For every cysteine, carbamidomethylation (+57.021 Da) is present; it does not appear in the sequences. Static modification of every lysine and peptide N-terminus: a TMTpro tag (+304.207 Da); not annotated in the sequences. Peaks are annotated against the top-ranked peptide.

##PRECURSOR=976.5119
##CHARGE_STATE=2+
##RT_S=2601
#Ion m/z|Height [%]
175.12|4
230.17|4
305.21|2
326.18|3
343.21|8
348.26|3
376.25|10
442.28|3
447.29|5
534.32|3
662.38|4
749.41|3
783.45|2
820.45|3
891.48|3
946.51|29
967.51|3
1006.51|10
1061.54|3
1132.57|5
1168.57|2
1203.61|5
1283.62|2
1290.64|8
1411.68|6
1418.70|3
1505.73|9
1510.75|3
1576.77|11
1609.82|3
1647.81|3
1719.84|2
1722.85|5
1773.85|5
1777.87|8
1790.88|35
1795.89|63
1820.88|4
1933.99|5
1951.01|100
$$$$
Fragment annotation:
y1 +R: 175.12
y3 +PA: 343.21
y4 +V: 442.28
y7 +NQV: 783.45
y8 +Y: 946.51
y9 +D: 1061.54
y10 +A: 1132.57
y11 +A: 1203.61
y12 +S: 1290.64
y13 +Q: 1418.70
y14 +S: 1505.73
y15 +A: 1576.77
b1 +A: 376.25
b2 +A: 447.29
b3 +S: 534.32
b4 +Q: 662.38
b5 +S: 749.41
b6 +A: 820.45
b7 +A: 891.48
b8 +D: 1006.51
b10 +YN: 1283.62
b11 +Q: 1411.68
b12 +V: 1510.75
b13 +V: 1609.82
y3-NH3: 326.18
a1: 348.26
p-H2O++: 967.51
cleaved tag: 305.21
Possible identities: {"AASQSAADYNQVVPAR": "very strong"}
Mods: only the fixed ones
Elemental formula: C77[13C]7H135N23[15N]2O28
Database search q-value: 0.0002
Protein: Rho GTPase-activating protein 21 (Arhgap21, A0A8I6GDA1)
Neutral mass: 1951.009 Da

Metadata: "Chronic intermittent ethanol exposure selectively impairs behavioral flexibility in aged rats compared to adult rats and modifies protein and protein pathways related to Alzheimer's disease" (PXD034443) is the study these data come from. Sample organism: Rattus norvegicus. The sample: material: hippocampus; time: young adult (8 weeks old at start); tmt mix: ethanol gavage and water gavage rats; fraction: 17. The peptides come from proteins digested with trypsin. MS instrument: Q Exactive HF.